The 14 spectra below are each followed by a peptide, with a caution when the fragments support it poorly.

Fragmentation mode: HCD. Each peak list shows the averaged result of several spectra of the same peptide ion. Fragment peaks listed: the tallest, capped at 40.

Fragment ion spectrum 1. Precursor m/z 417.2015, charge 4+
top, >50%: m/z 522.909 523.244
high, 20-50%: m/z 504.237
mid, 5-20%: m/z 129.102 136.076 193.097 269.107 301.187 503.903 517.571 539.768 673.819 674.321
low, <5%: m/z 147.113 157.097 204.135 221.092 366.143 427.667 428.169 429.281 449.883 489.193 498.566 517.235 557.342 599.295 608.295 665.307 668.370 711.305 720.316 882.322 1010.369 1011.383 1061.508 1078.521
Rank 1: VGYM[Carboxy]HWYQQKPGK
Chance of being right: 0.99
Stretches of unproven order: M4-Q8
Marked peaks:
- a2, 129.10
- imm Y, 136.08
- y1, 147.11
- b2, 157.10
- y2, 204.14
- y3, 301.19
- y4, 429.28
- y11+++, 503.90
- y12+++, 522.91
- y5, 557.34
- y10-NH3++, 665.31
- y6-NH3, 668.37
- y10++, 673.82
- y10++ isotope, 674.32

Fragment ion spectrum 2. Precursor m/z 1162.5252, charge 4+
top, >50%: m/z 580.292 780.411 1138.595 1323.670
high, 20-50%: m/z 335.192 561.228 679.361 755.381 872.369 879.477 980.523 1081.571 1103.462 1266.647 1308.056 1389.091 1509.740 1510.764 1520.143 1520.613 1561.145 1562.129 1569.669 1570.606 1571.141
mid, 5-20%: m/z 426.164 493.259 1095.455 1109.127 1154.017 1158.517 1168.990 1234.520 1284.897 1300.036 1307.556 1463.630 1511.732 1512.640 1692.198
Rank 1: VTNMDPADTATYYC[Carbamidomethyl]ARDM[Oxidation]IFNFYFDVWGQGTTVTVSSASTK
Chance of being right: 0.70
Alternatives: VTNM[Oxidation]DPADTATYYC[Carbamidomethyl]ARDMIFNFYFDVWGQGTTVTVSSASTK [0.10]; VTNMDP[Oxidation]ADTATYYC[Carbamidomethyl]ARDMIFNFYFDVWGQGTTVTVSSASTK [0.10]
Positional isomers that this scan does not fully resolve.
Marked peaks, assuming the first:
- y3, 335.19
- YFD internal, 426.16
- y5, 493.26
- b5, 561.23
- y6, 580.29
- y7, 679.36
- y15++, 755.38
- y8, 780.41
- y9, 879.48
- y10, 980.52
- y11, 1081.57
- b19++, 1103.46
- y12, 1138.60
- y13, 1266.65
- b22++, 1307.56
- b22++ isotope, 1308.06
- y14, 1323.67
- b23++, 1389.09
- y15, 1509.74
- y15 isotope, 1510.76
- b25++, 1520.14
- b26-NH3++, 1561.15
- b26++, 1569.67

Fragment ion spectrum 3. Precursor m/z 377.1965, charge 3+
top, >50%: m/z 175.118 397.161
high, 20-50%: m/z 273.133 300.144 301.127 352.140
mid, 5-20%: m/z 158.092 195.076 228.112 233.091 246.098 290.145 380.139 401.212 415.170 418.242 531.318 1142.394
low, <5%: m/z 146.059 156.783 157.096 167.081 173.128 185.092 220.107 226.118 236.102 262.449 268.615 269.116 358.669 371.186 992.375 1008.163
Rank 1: HYNPSLKDR
Chance of being right: 0.99
Stretches of unproven order: H1-Y2, P4-S5
Marked peaks:
- PS-CO internal, 157.10
- y1-NH3, 158.09
- PS-H2O internal, 167.08
- y1, 175.12
- PS internal, 185.09
- a2, 273.13
- y2, 290.15
- b2, 301.13
- precursor-H2O+++, 371.19
- b3-H2O, 397.16
- y3-NH3, 401.21
- b3, 415.17
- y3, 418.24
- y4, 531.32

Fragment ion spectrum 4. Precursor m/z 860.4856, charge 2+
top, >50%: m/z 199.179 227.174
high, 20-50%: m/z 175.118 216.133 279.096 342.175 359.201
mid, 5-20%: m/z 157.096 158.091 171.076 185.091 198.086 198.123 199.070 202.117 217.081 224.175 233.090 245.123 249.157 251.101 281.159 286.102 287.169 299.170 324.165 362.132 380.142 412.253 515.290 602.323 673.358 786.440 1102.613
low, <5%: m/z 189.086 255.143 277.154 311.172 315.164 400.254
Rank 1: LLIYDTSKLASGVPSR
Chance of being right: 0.99
Stretches of unproven order: I3-D5, T6-K8, G12-V13, P14-S15
Marked peaks:
- GV internal, 157.10
- y1-NH3, 158.09
- TS-H2O internal, 171.08
- y1, 175.12
- PS internal, 185.09
- TS internal, 189.09
- SK-H2O internal, 198.12
- DT-H2O internal, 199.07
- a2, 199.18
- SK internal, 216.13
- DT internal, 217.08
- b2, 227.17
- y2-NH3, 245.12
- IY-CO internal, 249.16
- YD-CO internal, 251.10
- IY internal, 277.15
- YD internal, 279.10
- ASGV internal, 315.16
- y3-NH3, 342.18
- y3, 359.20
- YDT-H2O internal, 362.13
- YDT internal, 380.14
- SKLA internal, 400.25
- y5, 515.29
- y6, 602.32
- y7, 673.36
- y8, 786.44
- y11, 1102.61

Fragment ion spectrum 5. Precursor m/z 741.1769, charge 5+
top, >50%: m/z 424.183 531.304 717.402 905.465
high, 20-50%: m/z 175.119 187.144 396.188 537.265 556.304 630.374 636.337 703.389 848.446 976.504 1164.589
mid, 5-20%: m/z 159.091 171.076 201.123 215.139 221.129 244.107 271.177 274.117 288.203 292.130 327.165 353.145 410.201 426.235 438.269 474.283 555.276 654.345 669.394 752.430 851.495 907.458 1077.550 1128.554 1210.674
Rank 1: ESGPALVKPTQ[Deamidated]TLTLTC[Carbamidomethyl]TFSGFSLSTAGMSVGWIR
Chance of being right: 0.90
Stretches of unproven order: E1-L6, K8-L24
Marked peaks:
- imm W, 159.09
- y1, 175.12
- TL-CO internal, 187.14
- SL internal, 201.12
- TL internal, 215.14
- GW internal, 244.11
- y2-NH3, 271.18
- FSG-H2O internal, 274.12
- y2, 288.20
- FSG internal, 292.13
- b4-H2O, 353.15
- b5-H2O, 424.18
- y3, 474.28
- y4, 531.30
- b6-H2O, 537.27
- b6, 555.28
- y5, 630.37
- b7-H2O, 636.34
- b7, 654.35
- y6, 717.40
- y7, 848.45
- y8, 905.47
- y9, 976.50
- y10, 1077.55
- y11, 1164.59

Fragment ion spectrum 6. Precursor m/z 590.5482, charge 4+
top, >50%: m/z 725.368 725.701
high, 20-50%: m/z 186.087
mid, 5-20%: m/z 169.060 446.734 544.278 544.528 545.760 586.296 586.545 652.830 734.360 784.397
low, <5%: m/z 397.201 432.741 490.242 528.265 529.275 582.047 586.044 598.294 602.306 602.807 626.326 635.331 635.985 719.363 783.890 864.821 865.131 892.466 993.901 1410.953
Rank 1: GQPREPQVYTLPPSREEMTK[Oxidation]
Chance of being right: 0.90
Stretches of unproven order: G1-Q2, P3-Q7, P12-K20
Marked peaks:
- b2-NH3, 169.06
- b2, 186.09
- b7++, 397.20
- b8++, 446.73
- b9++, 528.27
- y18++++, 544.28
- y18++++ isotope, 544.53
- y9++, 545.76
- precursor-H2O++++, 586.04
- precursor-NH3++++, 586.30
- precursor-NH3++++ isotope, 586.55
- y10++, 602.31
- y10++ isotope, 602.81
- b11-H2O++, 626.33
- b11++, 635.33
- y11++, 652.83
- y18+++, 725.37
- y18+++ isotope, 725.70
- y12++, 734.36
- y13++, 783.89
- b8, 892.47

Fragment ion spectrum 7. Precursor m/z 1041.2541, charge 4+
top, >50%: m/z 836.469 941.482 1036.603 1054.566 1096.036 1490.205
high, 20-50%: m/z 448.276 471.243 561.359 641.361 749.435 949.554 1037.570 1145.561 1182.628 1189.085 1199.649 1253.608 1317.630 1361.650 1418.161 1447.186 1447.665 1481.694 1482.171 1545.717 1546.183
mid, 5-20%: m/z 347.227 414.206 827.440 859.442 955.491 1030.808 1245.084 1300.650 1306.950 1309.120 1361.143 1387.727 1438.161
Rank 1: VQWKVDNALQSGN[Deamidated]SQESVTEQDSKDSTYSLSSTLTLSK
Chance of being right: 0.60
Alternatives: VQWKVDNALQ[Deamidated]SGNSQESVTEQDSKDSTYSLSSTLTLSK [0.20]; VQWKVDNALQSGNSQ[Deamidated]ESVTEQDSKDSTYSLSSTLTLSK [0.15]
Positional isomers that this scan does not fully resolve.
Marked peaks, assuming the first:
- y3, 347.23
- b3, 414.21
- y4, 448.28
- b8++, 471.24
- y5, 561.36
- y7, 749.44
- y8, 836.47
- y16++, 859.44
- b8, 941.48
- y9, 949.55
- b9, 1054.57
- y20++, 1096.04
- y21++, 1145.56
- b10, 1182.63
- y22++, 1189.09
- y11, 1199.65
- y23-NH3++, 1245.08
- y23++, 1253.61
- y24-NH3++, 1309.12
- y24++, 1317.63
- y25++, 1361.14
- y25++ isotope, 1361.65
- y13, 1387.73
- y27-H2O++, 1438.16
- y27++, 1447.19
- y27++ isotope, 1447.67
- y28-H2O++, 1481.69
- b27++, 1482.17
- y29-H2O++, 1545.72
- y29-NH3++, 1546.18

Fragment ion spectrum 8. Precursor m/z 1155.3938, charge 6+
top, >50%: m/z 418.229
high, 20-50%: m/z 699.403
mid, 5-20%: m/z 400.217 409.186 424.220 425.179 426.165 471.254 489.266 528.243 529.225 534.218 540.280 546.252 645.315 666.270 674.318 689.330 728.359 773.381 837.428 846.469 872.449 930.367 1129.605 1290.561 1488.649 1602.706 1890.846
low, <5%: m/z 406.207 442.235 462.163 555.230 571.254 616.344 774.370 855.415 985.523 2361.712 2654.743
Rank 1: DTSKNQVVLKVTNMDPADTATYYC[Carbamidomethyl]ARDM[Oxidation]IFNFYFDVWGQGTTVTVSSASTKGPSVFPLAPSSK
Chance of being right: 0.35
Alternatives: DTSKNQVVLKVTNMDPADTATYYC[Carbamidomethyl]ARDMIFNFYFDVW[Oxidation]GQGTTVTVSSASTKGPSVFPLAPSSK [0.15]; DTSKNQVVLKVTNM[Oxidation]DPADTATYYC[Carbamidomethyl]ARDMIFNFYFDVWGQGTTVTVSSASTKGPSVFPLAPSSK [0.05]
Positional isomers that this scan does not fully resolve.
Marked peaks, assuming the first:
- y4-H2O, 400.22
- FNF internal, 409.19
- y4, 418.23
- NFY internal, 425.18
- YFD internal, 426.17
- TNMD internal, 462.16
- y5-H2O, 471.25
- y5, 489.27
- b5-H2O, 528.24
- b5-NH3, 529.23
- b5, 546.25
- y19+++, 616.34
- b6, 674.32
- y7, 699.40
- b7, 773.38
- b15++, 837.43
- y8, 846.47
- b8-NH3, 855.42
- b8, 872.45
- b9, 985.52
- y11, 1129.61

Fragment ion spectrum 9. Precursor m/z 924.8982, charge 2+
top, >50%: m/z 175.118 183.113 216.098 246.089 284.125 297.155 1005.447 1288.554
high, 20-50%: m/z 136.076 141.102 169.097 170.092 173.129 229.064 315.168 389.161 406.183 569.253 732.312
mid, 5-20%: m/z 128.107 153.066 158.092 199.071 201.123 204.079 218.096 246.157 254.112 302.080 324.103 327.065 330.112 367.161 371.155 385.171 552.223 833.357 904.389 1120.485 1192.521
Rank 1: VTNMDPADTATYYC[Carbamidomethyl]AR
Chance of being right: 0.99
Stretches of unproven order: V1-T2, M4-D5, P6-A7
Marked peaks:
- imm Y, 136.08
- PA-CO internal, 141.10
- y1-NH3, 158.09
- PA internal, 169.10
- a2, 173.13
- y1, 175.12
- b2-H2O, 183.11
- b2, 201.12
- TN internal, 216.10
- NM-CO internal, 218.10
- NM internal, 246.09
- y2, 246.16
- DPA internal, 284.13
- b3-H2O, 297.16
- b3, 315.17
- YC[Carbamidomethyl] internal, 324.10
- PADT internal, 385.17
- y3-NH3, 389.16
- y3, 406.18
- y4-NH3, 552.22
- y4, 569.25
- y5, 732.31
- y6, 833.36
- y7, 904.39
- y8, 1005.45
- y9, 1120.49
- y11, 1288.55

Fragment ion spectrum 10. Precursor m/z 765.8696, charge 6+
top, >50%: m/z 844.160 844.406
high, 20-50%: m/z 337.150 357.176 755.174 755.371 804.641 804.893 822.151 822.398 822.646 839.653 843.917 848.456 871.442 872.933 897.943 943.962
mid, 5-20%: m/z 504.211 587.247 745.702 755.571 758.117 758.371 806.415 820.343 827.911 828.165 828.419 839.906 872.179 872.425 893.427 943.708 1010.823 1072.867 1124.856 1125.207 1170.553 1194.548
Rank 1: DIQM[Oxidation]TQSPSTLSASVGDRVTITC[Carbamidomethyl]SASSRVGYM[Oxidation]HWYQQKPGK
Chance of being right: 0.30
Alternatives: DIQM[Oxidation]TQSPSTLSASVGDRVTITC[Carbamidomethyl]SASSRVGYMHW[Oxidation]YQQKPGK [0.15]; DIQM[Oxidation]TQSPSTLSASVGDRVTITC[Carbamidomethyl]SASSRVGYMH[Oxidation]WYQQKPGK [0.10]
Positional isomers that this scan does not fully resolve.
Marked peaks, assuming the first:
- b3, 357.18
- b4, 504.21
- b5-H2O, 587.25
- b7, 820.34
- y7, 848.46
- y30+++, 1124.86
- y30+++ isotope, 1125.21

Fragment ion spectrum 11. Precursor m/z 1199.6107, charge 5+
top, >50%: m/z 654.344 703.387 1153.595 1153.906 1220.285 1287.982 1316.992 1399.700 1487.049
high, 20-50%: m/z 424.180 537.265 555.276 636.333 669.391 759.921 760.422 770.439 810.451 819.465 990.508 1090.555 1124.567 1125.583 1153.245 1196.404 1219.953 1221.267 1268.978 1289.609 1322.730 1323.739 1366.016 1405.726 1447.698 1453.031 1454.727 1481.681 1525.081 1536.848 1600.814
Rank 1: ESGPALVKPTQTLTLTC[Carbamidomethyl]TFSGFSLSTAGM[Oxidation]SVGWIRQPPGKALEWLADIWWDDKK
Chance of being right: 0.50
Alternatives: ESGPALVKPTQTLTLTC[Carbamidomethyl]TFSGFSLSTAGMSVGW[Oxidation]IRQPPGKALEWLADIWWDDKK [0.15]; ESGPALVKPTQTLTLTC[Carbamidomethyl]TFSGFSLSTAGMSVGWIRQPPGKALEW[Oxidation]LADIWWDDKK [0.15]
Positional isomers that this scan does not fully resolve.
Marked peaks, assuming the first:
- b5-H2O, 424.18
- b6-H2O, 537.27
- b6, 555.28
- b7-H2O, 636.33
- b7, 654.34
- b14-H2O++, 703.39
- b15-H2O++, 759.92
- b15-NH3++, 760.42
- b16-H2O++, 810.45
- b16++, 819.47
- y7, 990.51
- y28+++, 1090.56
- y30+++, 1153.25
- y30+++ isotope, 1153.60
- y32+++, 1219.95
- y32+++ isotope, 1220.29
- y33+++, 1268.98
- y34+++, 1287.98
- y35+++, 1316.99
- b13, 1322.73
- b13 isotope, 1323.74
- y36+++, 1366.02
- y37+++, 1399.70
- y38+++, 1453.03
- b15, 1536.85

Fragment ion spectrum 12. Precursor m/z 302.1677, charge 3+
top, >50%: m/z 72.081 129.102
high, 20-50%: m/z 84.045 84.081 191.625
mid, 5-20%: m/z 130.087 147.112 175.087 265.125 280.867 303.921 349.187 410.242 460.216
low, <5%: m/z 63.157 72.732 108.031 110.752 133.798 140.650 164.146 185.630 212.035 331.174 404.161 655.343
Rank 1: EAKVQW[Oxidation]K
Chance of being right: 0.90
Stretches of unproven order: E1-Q5
Marked peaks:
- imm V, 72.08
- imm E-H2O, 84.05
- imm K-NH3, 84.08
- y1-H2O, 129.10
- y1-NH3, 130.09
- y1, 147.11
- y2-H2O, 331.17
- y2, 349.19
- b4-H2O, 410.24
- y3-NH3, 460.22

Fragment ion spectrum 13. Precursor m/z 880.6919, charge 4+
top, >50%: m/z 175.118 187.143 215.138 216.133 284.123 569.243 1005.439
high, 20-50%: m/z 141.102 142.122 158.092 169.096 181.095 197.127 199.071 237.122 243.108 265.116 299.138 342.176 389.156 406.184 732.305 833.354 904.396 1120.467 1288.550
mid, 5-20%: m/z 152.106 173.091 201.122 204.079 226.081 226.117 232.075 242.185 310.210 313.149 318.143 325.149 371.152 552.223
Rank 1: LTISKDTSKNQVVLKVTNM[Oxidation]DPADTATYYC[Carbamidomethyl]AR
Chance of being right: 0.90
Stretches of unproven order: L1-T2, I3-D20, P21-A22, C29-A30
Marked peaks:
- PA-CO internal, 141.10
- y1-NH3, 158.09
- PA internal, 169.10
- TA internal, 173.09
- y1, 175.12
- a2, 187.14
- b2-H2O, 197.13
- IS internal, 201.12
- C[Carbamidomethyl]A-CO internal, 204.08
- b2, 215.14
- SK internal, 216.13
- C[Carbamidomethyl]A internal, 232.08
- TY-CO internal, 237.12
- LK internal, 242.19
- NQ internal, 243.11
- TY internal, 265.12
- DPA internal, 284.12
- b3-H2O, 310.21
- NQV internal, 342.18
- y3-NH3, 389.16
- y3, 406.18
- y4-NH3, 552.22
- y4, 569.24
- y5, 732.31
- y6, 833.35
- y7, 904.40
- y8, 1005.44
- y9, 1120.47
- y11, 1288.55

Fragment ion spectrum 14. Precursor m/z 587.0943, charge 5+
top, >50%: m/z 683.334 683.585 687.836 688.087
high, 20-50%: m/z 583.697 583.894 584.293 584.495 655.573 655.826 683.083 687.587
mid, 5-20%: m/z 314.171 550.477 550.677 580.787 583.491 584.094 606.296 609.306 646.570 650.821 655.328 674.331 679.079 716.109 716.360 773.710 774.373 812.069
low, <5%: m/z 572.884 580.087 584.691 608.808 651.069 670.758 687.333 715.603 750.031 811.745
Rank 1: ALEWLADIWW[Oxidation]DDKKHYNPSLK[Oxidation]DR
Chance of being right: 0.15
Alternatives: ALEW[Oxidation]LADIWWDDKKHYNPSLK[Oxidation]DR [0.15]; ALEWLADIW[Oxidation]WDDKKHYNPSLK[Oxidation]DR [0.15]; ALEWLADIWWDDKKH[Oxidation]YNPSLK[Oxidation]DR [0.05]
Positional isomers that this scan does not fully resolve.
Marked peaks, assuming the first:
- b3, 314.17
- y22^5, 572.88
- precursor-H2O^5, 583.49
- precursor-NH3^5, 583.70
- precursor-NH3^5 isotope, 583.89
- precursor-NH3^5 2nd isotope, 584.09
- precursor-NH3^5 3rd isotope, 584.29
- y17+++, 750.03
- y18+++, 773.71